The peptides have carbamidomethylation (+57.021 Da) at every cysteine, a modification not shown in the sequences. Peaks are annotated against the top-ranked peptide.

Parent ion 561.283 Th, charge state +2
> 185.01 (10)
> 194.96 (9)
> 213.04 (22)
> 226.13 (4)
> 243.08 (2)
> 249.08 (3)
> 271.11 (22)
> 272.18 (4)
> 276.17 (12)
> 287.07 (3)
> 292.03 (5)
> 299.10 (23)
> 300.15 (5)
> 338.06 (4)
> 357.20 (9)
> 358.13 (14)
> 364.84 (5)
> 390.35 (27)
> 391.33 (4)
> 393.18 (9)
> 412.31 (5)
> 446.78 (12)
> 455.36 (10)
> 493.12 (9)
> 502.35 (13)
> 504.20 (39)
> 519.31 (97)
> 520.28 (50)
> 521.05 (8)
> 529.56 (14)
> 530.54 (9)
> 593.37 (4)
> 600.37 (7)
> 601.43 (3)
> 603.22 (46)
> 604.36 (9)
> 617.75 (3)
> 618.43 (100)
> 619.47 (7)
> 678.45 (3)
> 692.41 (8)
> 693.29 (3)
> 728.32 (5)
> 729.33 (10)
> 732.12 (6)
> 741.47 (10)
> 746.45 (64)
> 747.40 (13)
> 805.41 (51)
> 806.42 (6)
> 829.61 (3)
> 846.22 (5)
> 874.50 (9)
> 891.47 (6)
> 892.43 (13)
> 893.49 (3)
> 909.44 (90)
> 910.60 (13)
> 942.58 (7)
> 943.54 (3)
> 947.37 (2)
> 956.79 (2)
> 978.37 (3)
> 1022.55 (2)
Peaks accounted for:
* 276.17 = y(2) +TR
* 390.35 = y(3) +N
* 519.31 = y(4) +E
* 618.43 = y(5) +V
* 746.45 = y(6) +Q
* 909.44 = y(7) +Y
* 455.36 = y(7)^2+
* 213.04 = b(2) +[+26.0157]-VS
* 504.20 = b(4) +YQ
* 603.22 = b(5) +V
* 846.22 = b(7) +EN
* 947.37 = b(8) +T
* 600.37 = y(5)-H2O
* 728.32 = y(6)-H2O
* 729.33 = y(6)-NH3
* 891.47 = y(7)-H2O
* 892.43 = y(7)-NH3
* 978.37 = y(8)-H2O
* 194.96 = b(2)-H2O
* 358.13 = b(3)-H2O
* 185.01 = a(2)
* 391.33 = y(3) iso1
* 604.36 = b(5) iso1
* 619.47 = y(5) iso1
* 747.40 = y(6) iso1
* 893.49 = y(7)-NH3 iso1
* 910.60 = y(7) iso1
Proposed peptide: [+26.0157]-VSYQVENTR
Assignment confidence: fairly high
Modified residues: an acetaldehyde adduct on the N-terminus
Bonds covered: 7 of 8
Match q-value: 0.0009
Protein match: DNA-directed RNA polymerase subunit alpha (rpoA, P20429)
Position in protein: 176-184
Measured neutral mass: 1120.551 Da
Residues whose order the peaks leave open: V1-S2

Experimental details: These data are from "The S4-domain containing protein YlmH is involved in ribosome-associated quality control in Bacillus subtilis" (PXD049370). Derived from Bacillus subtilis subsp. subtilis str. 168. Recorded for this sample: strain: 168; material: cells; medium: LB; extract: anti-FLAG affinity pull-down, in-gel tryptic digest. Cleaved with trypsin. For these measurements the instrument was Q Exactive Plus. The fragment scans are low resolution (about ±0.5 m/z).